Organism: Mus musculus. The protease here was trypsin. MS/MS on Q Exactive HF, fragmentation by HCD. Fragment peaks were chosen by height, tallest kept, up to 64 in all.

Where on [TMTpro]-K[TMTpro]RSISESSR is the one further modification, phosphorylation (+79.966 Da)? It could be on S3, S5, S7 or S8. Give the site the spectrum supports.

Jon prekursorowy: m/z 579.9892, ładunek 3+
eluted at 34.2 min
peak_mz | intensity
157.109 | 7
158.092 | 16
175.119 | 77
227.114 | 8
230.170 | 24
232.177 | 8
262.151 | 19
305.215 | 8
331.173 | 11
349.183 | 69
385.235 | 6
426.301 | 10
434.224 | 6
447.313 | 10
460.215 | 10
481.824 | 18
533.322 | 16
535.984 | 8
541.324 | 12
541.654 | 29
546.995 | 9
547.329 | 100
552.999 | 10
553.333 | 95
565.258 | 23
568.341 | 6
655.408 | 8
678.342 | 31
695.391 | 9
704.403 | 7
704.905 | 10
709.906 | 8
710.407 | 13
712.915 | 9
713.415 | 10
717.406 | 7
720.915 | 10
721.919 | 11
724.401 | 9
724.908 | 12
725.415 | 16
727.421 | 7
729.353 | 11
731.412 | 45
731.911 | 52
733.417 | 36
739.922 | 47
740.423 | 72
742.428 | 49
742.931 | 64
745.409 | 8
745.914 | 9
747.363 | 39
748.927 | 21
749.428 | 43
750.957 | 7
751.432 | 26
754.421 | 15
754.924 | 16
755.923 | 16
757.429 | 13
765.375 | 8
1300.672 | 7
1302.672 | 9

S3, not S5, is consistent with y5 at 565.258 and y6 at 678.342. With the modification on S3 there is a fit to y3 at 349.183, y5 at 565.258 and y6 at 678.342; with it on S7 there is not. On the basis of y3 at 349.183, y5 at 565.258 and y6 at 678.342, the site that fits is S3, not S8. The modification is assigned to S3: [TMTpro]-K[TMTpro]RS[Phospho]ISESSR.

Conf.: firm
Peak identities: y1-18 at 157.109 | y1-17 at 158.092 | y1 at 175.119 | y2 at 262.151 | tag ion at 305.215 | y3-18 at 331.173 | y3 at 349.183 | b2^2 at 447.313 | y4-18 at 460.215 | b3-98^2 at 481.824 | parent-98^3 at 547.329 | y5 at 565.258 | y6 at 678.342 | b6^2 at 695.391 | y7-98 at 747.363